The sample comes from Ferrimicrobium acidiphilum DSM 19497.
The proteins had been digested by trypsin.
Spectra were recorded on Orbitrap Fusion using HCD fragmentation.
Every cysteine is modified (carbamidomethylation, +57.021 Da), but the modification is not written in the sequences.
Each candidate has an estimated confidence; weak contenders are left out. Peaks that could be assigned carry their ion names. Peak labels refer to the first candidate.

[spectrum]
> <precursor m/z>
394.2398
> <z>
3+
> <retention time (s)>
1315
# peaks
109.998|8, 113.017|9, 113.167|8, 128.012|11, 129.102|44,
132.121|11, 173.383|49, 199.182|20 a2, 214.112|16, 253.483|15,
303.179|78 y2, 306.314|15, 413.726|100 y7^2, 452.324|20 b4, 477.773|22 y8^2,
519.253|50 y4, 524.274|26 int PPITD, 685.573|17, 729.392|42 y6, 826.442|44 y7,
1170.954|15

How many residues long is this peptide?
The peptide is 10 residues long.

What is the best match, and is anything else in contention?
  ILKPPITDQR, confident

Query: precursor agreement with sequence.
Compared with the calculated m/z (394.2398), the error amounts to 0.0 ppm.

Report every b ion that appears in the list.
b4.

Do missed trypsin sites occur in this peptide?
None.

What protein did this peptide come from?
Serine/threonine-protein kinase HipA (hipA, A0A0D8FQF1), residues 182 to 191.